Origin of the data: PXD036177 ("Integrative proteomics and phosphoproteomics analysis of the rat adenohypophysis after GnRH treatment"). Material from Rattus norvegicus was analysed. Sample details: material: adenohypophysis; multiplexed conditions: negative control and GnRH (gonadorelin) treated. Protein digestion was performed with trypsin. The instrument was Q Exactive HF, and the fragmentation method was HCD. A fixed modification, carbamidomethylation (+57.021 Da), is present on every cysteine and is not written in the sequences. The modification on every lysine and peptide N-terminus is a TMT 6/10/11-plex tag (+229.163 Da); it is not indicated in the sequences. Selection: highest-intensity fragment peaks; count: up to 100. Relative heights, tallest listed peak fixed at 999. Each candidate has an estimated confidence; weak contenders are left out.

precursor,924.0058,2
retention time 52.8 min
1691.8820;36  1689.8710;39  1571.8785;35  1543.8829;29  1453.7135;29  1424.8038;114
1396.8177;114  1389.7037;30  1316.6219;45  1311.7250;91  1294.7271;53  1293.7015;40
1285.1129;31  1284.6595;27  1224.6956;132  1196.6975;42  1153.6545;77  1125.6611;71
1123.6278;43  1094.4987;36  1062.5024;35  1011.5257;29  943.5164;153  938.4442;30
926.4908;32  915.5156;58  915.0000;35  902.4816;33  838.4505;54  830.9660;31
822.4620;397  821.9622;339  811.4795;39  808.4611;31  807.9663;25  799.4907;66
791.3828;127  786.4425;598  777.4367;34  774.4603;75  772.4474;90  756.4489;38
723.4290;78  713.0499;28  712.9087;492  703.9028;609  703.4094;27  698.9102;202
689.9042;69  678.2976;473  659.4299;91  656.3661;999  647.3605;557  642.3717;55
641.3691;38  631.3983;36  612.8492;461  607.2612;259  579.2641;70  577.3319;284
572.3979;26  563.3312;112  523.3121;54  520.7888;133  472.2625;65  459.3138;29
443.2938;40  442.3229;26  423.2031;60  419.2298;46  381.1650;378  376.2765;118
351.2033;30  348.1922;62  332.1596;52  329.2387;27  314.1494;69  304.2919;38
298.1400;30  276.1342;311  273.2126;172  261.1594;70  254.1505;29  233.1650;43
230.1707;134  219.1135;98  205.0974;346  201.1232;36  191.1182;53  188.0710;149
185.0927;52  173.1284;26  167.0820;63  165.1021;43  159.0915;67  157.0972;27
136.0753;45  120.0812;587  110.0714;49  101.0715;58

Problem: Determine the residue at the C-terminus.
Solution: W, that is, tryptophan.

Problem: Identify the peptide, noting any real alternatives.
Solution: GRPTSTNPIASIFAW
How sure: 0.99
Next best: -

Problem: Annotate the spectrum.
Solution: 205.0974 y1, 276.1342 y2, 423.2031 y3, 443.2938 b2, 943.5164 b7, 472.2625 b7++, 520.7888 b8++, 1153.6545 b9, 577.3319 b9++, 1224.6956 b10, 612.8492 b10++, 1311.7250 b11, 656.3661 b11++, 1424.8038 b12, 712.9087 b12++, 1571.8785 b13, 786.4425 b13++, 821.9622 b14++, 926.4908 b7-NH3, 647.3605 b11-H2O++, 703.9028 b12-H2O++, 777.4367 b13-H2O++, 1125.6611 a9, 1196.6975 a10, 1396.8177 a12, 1543.8829 a13, 915.0000 prec-H2O++, 173.1284 int(SI-CO), 191.1182 int(FA-CO), 201.1232 int(SI), 219.1135 int(FA), 233.1650 int(IF-CO), 261.1594 int(IF), 348.1922 int(SIF), 419.2298 int(ASIF), 120.0812 imm(F), 159.0915 imm(W), 230.1707 tag ion, 822.4620 b14++ M+1

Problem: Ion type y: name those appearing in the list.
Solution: y1, y2 and y3.

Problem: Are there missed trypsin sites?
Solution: The peptide contains none.

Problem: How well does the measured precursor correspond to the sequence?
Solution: The error is +1.6 ppm relative to the theoretical m/z of 924.0043.